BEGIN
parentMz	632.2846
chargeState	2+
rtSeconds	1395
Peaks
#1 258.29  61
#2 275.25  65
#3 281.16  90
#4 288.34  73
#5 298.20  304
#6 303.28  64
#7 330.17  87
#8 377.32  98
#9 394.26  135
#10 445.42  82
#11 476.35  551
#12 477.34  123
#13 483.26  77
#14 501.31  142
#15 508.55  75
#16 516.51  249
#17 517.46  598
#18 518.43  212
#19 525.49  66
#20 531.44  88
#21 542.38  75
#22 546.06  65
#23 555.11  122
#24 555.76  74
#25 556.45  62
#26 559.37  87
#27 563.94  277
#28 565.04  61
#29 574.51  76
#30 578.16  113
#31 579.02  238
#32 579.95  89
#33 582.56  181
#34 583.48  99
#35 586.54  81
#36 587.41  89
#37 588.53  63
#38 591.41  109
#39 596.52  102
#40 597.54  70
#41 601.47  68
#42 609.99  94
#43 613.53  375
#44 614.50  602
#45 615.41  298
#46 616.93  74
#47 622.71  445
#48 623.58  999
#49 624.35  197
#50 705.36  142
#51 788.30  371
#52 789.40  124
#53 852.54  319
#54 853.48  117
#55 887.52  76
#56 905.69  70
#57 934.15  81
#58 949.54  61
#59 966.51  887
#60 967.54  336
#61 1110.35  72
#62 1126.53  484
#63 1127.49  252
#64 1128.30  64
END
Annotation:
377.32: y3 +TTR
476.35: y4 +V
591.41: y5 +D
705.36: y6 +N
852.54: y7 +F
966.51: y8 +N
1126.53: y9 +C(cam)
563.94: y9++
298.20: b2 +HC(cam)
559.37: b4 +NF
788.30: b6 +ND
887.52: b7 +V
258.29: y2-H2O
949.54: y8-NH3
394.26: b3-H2O
623.58: precursor-H2O++
477.34: y4 M+1
789.40: b6 M+1
853.48: y7 M+1
967.54: y8 M+1
1127.49: y9 M+1
Plausible peptides: {"HC(cam)NFNDVTTR": "99%"}
Molecular formula: C51H78N18O18S; Theoretical neutral mass: 1262.5462 Da; Mass error: +6.7 ppm; Matched intensity: 49%; Cleavages seen: 7 of 9; Protein: CD59 glycoprotein (CD59, P13987); Location: 69-78; Taxon: Homo sapiens; Neutral mass: 1262.555 Da; Specificity: one end was not made by the enzyme

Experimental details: Sample from Homo sapiens. Sample details: strain: Calu-3; material: lung epithelial cells. Protein digestion was performed with trypsin. Fragmentation was carried out by CID, with LTQ Orbitrap Velos as the instrument. Fragment tolerance: 0.5 m/z.